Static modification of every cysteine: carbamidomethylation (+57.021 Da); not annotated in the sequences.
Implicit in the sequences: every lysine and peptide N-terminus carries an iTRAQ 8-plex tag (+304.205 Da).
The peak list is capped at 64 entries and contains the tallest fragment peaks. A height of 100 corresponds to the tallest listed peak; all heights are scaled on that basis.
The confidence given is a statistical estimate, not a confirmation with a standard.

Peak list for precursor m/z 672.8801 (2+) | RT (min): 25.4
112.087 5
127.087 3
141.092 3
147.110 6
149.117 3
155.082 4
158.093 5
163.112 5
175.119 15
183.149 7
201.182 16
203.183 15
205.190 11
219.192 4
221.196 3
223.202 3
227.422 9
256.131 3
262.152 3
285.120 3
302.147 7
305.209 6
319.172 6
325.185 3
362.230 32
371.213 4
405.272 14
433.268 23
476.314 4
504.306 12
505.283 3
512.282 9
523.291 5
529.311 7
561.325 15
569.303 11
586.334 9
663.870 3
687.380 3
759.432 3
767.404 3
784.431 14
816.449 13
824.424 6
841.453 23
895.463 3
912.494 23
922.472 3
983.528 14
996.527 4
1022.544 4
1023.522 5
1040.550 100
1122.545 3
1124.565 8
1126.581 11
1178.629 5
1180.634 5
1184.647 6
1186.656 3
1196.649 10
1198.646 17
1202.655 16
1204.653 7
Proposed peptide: GAAGPTGPIGSR (secure)
PTMs: only the fixed ones | Molecular formula: C50[13C]7H97N18[15N]O18 | Theoretical neutral mass: 1343.7464 Da | Error: -0.6 ppm | Cleavages seen: 10 of 11 | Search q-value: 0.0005 | Precursor neutral mass: 1343.746 Da | Cleavage: one end was not made by the enzyme | Order taken from the database: P8-I9
Peaks accounted for: 175.119 y1, 262.152 y2, 319.172 y3, 529.311 y5, 586.334 y6, 687.380 y7, 784.431 y8, 841.453 y9, 912.494 y10, 983.528 y11, 362.230 b1, 433.268 b2, 504.306 b3, 561.325 b4, 759.432 b6, 816.449 b7, 158.093 y1-NH3, 302.147 y3-NH3, 512.282 y5-NH3, 569.303 y6-NH3, 767.404 y8-NH3, 824.424 y9-NH3, 895.463 y10-NH3, 405.272 a2, 476.314 a3, 663.870 parent-H2O²⁺, 127.087 int(GP-CO), 155.082 int(GP), 256.131 int(GPT), 325.185 int(GPIG), 523.291 int(PTGPIG), 112.087 immonium R-NH3

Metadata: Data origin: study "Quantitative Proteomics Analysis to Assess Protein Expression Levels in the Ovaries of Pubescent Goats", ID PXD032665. Taxonomy: Capra hircus. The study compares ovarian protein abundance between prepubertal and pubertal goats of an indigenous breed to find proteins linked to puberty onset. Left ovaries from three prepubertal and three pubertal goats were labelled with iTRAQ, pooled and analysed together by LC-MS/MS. Sample conditions: strain: Anhui white goat; material: ovary; itraq mix: prepubertal and pubertal ovaries. Protease: trypsin. Acquisition instrument: Q Exactive HF.